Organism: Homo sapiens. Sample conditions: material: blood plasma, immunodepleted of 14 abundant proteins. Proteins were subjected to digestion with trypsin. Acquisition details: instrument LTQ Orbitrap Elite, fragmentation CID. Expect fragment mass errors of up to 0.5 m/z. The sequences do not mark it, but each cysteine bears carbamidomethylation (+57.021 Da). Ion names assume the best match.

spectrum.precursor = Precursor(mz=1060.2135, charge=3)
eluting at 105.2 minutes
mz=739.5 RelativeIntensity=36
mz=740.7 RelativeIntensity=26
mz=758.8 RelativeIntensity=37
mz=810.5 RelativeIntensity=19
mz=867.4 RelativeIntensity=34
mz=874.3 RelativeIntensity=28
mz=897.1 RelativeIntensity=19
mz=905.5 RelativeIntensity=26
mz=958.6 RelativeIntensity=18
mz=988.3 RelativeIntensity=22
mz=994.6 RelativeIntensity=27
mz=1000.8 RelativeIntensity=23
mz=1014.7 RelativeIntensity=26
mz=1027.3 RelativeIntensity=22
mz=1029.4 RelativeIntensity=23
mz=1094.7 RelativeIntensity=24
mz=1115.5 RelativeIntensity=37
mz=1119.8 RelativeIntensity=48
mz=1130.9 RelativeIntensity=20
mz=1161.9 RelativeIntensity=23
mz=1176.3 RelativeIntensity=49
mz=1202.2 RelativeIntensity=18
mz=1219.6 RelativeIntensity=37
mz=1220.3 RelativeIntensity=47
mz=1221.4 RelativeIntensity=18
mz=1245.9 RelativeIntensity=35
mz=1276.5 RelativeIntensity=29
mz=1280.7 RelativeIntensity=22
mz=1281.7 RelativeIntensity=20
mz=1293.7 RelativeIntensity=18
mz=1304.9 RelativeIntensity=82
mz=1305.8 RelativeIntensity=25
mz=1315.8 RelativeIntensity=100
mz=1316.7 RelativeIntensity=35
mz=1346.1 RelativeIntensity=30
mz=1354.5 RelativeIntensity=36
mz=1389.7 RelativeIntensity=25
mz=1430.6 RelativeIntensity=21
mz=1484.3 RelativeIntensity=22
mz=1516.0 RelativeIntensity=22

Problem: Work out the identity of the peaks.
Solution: 739.5 -> y(6); 758.8 -> y(14)^2; 810.5 -> y(7); 1000.8 -> y(18)^2; 1014.7 -> a(10); 1115.5 -> y(10); 1119.8 -> y(20)^2; 1176.3 -> y(21)^2; 1219.6 -> y(22)^2; 1276.5 -> y(23)^2; 1293.7 -> b(12); 1304.9 -> y(24)^2; 1315.8 -> y(12); 1316.7 -> y(12) isotope; 1346.1 -> b(25)^2; 1354.5 -> y(25)^2; 1389.7 -> b(26)^2; 1516.0 -> y(14)

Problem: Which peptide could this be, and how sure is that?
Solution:
  TPCLVGLSLTHNQLETVAEGTFAHLSNLR [high]

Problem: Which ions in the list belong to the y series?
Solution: y6, y7, y10, y12, y14, y18, y20, y21, y22, y23, y24 and y25.